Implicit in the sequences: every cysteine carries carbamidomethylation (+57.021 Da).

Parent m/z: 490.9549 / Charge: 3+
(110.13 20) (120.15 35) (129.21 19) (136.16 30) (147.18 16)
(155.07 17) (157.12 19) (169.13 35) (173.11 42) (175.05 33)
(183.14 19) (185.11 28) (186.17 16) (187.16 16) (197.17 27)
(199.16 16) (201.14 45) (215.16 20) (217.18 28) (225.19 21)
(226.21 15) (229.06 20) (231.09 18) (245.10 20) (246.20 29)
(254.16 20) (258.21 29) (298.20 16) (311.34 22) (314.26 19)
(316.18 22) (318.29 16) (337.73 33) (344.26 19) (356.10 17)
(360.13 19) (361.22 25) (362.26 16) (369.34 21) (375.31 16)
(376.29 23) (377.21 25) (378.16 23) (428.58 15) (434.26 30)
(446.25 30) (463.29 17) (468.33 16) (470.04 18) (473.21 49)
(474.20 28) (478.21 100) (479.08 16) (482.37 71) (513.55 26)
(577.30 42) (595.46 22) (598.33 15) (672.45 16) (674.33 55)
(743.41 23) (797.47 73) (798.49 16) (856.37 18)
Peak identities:
| m/z | ion |
|---|---|
| 478.21 | y4 |
| 797.47 | b7 |
| 482.37 | b4 |
| 674.33 | y6 |
| 577.30 | y5 |
| 337.73 | y6++ |
| 175.05 | y1 |
| 246.20 | y2 |
| 185.11 | b3++ |
| 377.21 | y3 |
| 595.46 | b5 |
| 369.34 | b3 |
| 157.12 | y1-H2O |
| 360.13 | y3-NH3 |
| 798.49 | b7 isotope |
| 298.20 | b5++ |
| 479.08 | y4 isotope |
Rank 1: RLVLLSDPVTMAR - secure
Modified residues: none
Molecular formula: C64H115N19O18S
Bond coverage: 9 of 12
Precursor neutral mass: 1469.843 Da

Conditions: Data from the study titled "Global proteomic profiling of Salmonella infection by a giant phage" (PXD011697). Organism: Salmonella phage SPN3US. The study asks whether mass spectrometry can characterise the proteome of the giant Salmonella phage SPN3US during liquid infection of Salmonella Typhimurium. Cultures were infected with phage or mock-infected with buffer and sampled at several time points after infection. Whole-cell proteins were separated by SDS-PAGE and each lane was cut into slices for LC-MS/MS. Sample details: material: cells; medium: M9CA medium with glucose. The digest was prepared with trypsin. Data were collected on Orbitrap Fusion Lumos. Fragment masses are of low resolution, good to about 0.5 m/z.